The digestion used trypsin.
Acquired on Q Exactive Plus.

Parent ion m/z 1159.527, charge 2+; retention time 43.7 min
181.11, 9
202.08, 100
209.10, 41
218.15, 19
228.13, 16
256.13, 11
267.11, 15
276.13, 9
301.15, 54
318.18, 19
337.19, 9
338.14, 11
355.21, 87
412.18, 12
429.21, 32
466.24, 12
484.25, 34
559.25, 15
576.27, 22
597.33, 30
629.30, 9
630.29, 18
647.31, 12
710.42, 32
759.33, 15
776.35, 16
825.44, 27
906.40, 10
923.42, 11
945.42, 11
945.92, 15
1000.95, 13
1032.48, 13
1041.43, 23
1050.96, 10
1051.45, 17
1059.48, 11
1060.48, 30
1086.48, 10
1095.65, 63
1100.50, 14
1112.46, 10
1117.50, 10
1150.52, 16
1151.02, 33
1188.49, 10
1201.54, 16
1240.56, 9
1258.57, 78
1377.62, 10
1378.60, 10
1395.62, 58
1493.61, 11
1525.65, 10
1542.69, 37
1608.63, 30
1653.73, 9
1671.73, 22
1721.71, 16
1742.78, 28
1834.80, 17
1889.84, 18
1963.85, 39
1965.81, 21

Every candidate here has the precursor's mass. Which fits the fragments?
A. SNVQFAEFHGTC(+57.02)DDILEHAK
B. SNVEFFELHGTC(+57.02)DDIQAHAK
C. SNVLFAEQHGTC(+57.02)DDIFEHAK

A, SNVQFAEFHGTC(+57.02)DDILEHAK. Series b and y, matched ions: 32 for A, 7 for B and 9 for C.

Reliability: 0.99
Annotated peaks: 181.11 is int. HA-28 | 202.08 is b2 | 209.10 is int. HA | 218.15 is y2 | 228.13 is int. VQ | 267.11 is int. EH | 276.13 is int. QF | 301.15 is b3 | 337.19 is y3-18 | 338.14 is int. EHA | 355.21 is y3 | 412.18 is b4-17 | 429.21 is b4 | 466.24 is y4-18 | 484.25 is y4 | 559.25 is b10^2 | 576.27 is b5 | 597.33 is y5 | 629.30 is b6-18 | 630.29 is b6-17 | 647.31 is b6 | 710.42 is y6 | 759.33 is b7-17 | 776.35 is b7 | 825.44 is y7 | 906.40 is b8-17 | 923.42 is b8 | 945.42 is y16^2 | 945.92 is y16^2+i | 1000.95 is y17-17^2 | 1032.48 is a9 | 1050.96 is b18^2 | 1051.45 is b18^2+i | 1060.48 is b9 | 1086.48 is b19^2 | 1100.50 is y9 | 1117.50 is b10 | 1150.52 is precursor-18^2 | 1151.02 is precursor-17^2 | 1201.54 is y10 | 1240.56 is y11-18 | 1258.57 is y11 | 1377.62 is y12-18 | 1395.62 is y12 | 1493.61 is b13 | 1542.69 is y13 | 1608.63 is b14 | 1653.73 is y14-18 | 1671.73 is y14 | 1721.71 is b15 | 1742.78 is y15 | 1834.80 is b16 | 1889.84 is y16 | 1963.85 is b17